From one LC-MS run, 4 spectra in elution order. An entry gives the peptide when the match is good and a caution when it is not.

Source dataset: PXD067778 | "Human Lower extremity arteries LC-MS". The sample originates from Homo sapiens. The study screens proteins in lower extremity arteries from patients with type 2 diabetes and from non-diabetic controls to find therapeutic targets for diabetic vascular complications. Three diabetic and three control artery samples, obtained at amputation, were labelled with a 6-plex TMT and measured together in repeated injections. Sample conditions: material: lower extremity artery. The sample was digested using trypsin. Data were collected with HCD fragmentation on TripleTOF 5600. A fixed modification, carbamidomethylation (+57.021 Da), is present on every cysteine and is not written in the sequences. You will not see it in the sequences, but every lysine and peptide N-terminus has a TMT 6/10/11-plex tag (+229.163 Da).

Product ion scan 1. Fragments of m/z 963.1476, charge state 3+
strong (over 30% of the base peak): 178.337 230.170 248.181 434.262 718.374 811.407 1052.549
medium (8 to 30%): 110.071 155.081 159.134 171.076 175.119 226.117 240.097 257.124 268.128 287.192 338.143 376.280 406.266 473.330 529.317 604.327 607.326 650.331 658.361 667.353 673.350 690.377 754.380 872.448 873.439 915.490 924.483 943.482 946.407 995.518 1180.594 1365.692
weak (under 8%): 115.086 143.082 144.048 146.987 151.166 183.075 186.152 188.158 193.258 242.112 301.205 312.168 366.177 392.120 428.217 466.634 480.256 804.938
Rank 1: GFP(+15.99)GNPGAP(+15.99)GSPGPAGQQGAIGSP(+15.99)GPAGPR - very low; alternatively GFP(+15.99)GNPGAPGSP(+15.99)GPAGQQGAIGSP(+15.99)GPAGPR - very low
Too few site-determining ions to place the modification firmly.
Peak identities (top candidate): b5 718.374, intact tag 230.170, y9 811.407, b2 434.262, y12 1052.549, b8 943.482, b7 872.448, y7 667.353, a2 406.266, a5 690.377, int(P(+15.99)G) 171.076, a8 915.490, int(PG) 155.081, b4 604.327, y10 924.483, int(PGA) 226.117, b1 287.192, y15 1365.692, y8 754.380, y11 995.518, y1 175.119, y13 1180.594, int(QQ) 257.124, int(P(+15.99)GP) 268.128, y7-NH3 650.331, y5-NH3 480.256, int(GAP(+15.99)) 242.112, y3-NH3 312.168, int(P(+15.99)G-CO) 143.082

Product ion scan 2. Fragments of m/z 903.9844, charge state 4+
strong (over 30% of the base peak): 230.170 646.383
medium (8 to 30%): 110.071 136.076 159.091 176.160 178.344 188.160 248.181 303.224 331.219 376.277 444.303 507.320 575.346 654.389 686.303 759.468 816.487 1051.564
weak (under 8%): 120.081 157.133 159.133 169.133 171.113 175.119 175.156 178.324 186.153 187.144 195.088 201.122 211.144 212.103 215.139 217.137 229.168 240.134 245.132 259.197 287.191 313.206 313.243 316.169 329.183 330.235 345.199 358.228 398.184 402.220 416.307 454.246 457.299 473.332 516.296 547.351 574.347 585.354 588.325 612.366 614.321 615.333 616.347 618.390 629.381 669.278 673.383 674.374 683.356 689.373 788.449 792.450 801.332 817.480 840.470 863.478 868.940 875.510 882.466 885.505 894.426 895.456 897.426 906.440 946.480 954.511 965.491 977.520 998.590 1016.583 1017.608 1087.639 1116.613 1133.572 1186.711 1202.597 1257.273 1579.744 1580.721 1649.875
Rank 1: TLMALGSLAVTKN(+0.98)DGHYRGDPNWFMK via the M+2 peak - fairly high
Peak identities: intact tag 230.170, b4 646.383, y1 376.277, b3 575.346, b1 331.219, b2 444.303, y6 1051.564, immonium H 110.071, y3 654.389, a1 303.224, y2 507.320, b6 816.487, b5 759.468, immonium W 159.091, immonium Y 136.076, immonium F 120.081, int(PN) 212.103, a2 416.307, int(PNW) 398.184, a3 547.351, b7-H2O 885.505, b9 1087.639, y12^2+ 868.940, y4 840.470, int(GH) 195.088, a4 618.390, int(LM-CO) 217.137, b8-H2O 998.590, y5 954.511, int(TKN(+0.98)D) 689.373, int(LMA) 316.169, b10 1186.711, int(ALGS) 329.183, b17^2+ 1116.613, int(LM) 245.132, int(LG) 171.113, int(KN(+0.98)D) 588.325

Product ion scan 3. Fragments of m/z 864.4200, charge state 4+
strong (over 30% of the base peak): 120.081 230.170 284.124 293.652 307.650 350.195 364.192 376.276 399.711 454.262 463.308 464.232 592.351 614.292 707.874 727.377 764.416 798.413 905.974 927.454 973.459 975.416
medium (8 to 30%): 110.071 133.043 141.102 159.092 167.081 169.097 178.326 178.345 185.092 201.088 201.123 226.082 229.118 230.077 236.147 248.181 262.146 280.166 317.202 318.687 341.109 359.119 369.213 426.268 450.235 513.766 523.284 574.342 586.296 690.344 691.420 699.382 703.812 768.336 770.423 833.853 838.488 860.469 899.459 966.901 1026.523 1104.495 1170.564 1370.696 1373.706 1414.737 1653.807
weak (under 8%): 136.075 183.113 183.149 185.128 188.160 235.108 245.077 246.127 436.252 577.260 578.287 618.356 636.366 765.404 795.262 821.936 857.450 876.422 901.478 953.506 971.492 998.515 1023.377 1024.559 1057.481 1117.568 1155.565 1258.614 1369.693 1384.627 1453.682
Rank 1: unassigned

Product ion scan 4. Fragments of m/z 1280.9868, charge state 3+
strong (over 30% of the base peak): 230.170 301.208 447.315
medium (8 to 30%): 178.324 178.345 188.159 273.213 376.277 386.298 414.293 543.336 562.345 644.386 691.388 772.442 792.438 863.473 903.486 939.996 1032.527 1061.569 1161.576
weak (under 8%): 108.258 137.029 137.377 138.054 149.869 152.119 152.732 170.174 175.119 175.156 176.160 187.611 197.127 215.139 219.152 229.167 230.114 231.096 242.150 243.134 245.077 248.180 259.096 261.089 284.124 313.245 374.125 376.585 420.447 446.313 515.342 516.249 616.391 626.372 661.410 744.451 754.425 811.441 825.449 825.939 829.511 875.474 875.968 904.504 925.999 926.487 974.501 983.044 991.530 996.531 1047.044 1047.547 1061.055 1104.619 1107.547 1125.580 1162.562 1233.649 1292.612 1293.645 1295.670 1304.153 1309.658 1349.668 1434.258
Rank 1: ALETQMEEMKTQLEELEDELQATEDAK via the M+1 peak - high
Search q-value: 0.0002
Peak identities: intact tag 230.170, y2 447.315, b1 301.208, b3 543.336, y1 376.277, b2 414.293, y6 863.473, b5 772.442, a1 273.213, y3 562.345, y5 792.438, b8 1161.576, b7 1032.527, b12^2+ 939.996, b4 644.386, b6 903.486, y4 691.388, a2 386.298, b10^2+ 825.449, b15^2+ 1125.580, y7-NH3 974.501, a3 515.342, b14^2+ 1061.055, a5 744.451, b18^2+ 1304.153, y8 1104.619, y7 991.530, b11^2+ 875.968, b9 1292.612, int(ED) 245.077, int(TQ) 230.114, b5-H2O 754.425, int(QL) 242.150, a4 616.391, int(LE) 243.134, b13^2+ 996.531, int(EE) 259.096, y9 1233.649, b4-H2O 626.372, int(LE-CO) 215.139